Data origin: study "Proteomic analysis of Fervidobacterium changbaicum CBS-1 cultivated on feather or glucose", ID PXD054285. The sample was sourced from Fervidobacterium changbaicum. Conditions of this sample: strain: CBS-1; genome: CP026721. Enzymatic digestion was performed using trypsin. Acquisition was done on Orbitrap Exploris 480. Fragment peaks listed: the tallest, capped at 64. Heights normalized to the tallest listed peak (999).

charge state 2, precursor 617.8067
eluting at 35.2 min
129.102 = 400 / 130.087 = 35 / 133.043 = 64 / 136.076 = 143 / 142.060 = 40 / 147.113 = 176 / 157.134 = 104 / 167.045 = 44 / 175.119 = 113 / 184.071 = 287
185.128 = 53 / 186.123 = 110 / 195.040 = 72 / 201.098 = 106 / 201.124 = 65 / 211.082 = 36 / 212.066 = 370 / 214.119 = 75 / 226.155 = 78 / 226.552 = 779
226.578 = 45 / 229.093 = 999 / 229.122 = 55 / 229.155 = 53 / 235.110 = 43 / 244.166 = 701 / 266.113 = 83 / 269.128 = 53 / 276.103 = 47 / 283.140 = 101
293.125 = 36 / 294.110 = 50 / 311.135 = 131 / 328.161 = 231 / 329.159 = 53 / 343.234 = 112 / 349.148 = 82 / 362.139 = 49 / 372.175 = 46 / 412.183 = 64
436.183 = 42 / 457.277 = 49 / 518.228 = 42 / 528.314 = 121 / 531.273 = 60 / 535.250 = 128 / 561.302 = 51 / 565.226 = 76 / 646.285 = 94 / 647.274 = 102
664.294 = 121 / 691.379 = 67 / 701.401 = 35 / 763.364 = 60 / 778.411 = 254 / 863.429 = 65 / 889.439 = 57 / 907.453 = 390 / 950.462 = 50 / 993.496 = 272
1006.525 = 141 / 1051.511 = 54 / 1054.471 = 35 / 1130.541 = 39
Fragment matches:
129.102 y1-H2O
130.087 y1-NH3
136.076 imm Y
147.113 y1
186.123 int. NV-CO
201.098 a2
211.082 b2-H2O
212.066 b2-NH3
214.119 int. NV
226.155 y2-H2O
229.093 b2
235.110 int. YA
244.166 y2
311.135 b3-NH3
328.161 b3
343.234 y3
349.148 int. YAN
436.183 int. SYAN
457.277 y4
528.314 y5
691.379 y6
778.411 y7
889.439 y8-H2O
907.453 y8
1006.525 y9
Best match: NNVESYANVPK [confident]
Formula: C53H83N15O19; Theoretical neutral mass: 1233.5990 Da; Error: -0.1 ppm; Bond coverage: 9 of 10; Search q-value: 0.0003; Protein: 4Fe-4S dicluster domain-containing protein (CBS1_01715, A0ABX5QUE9)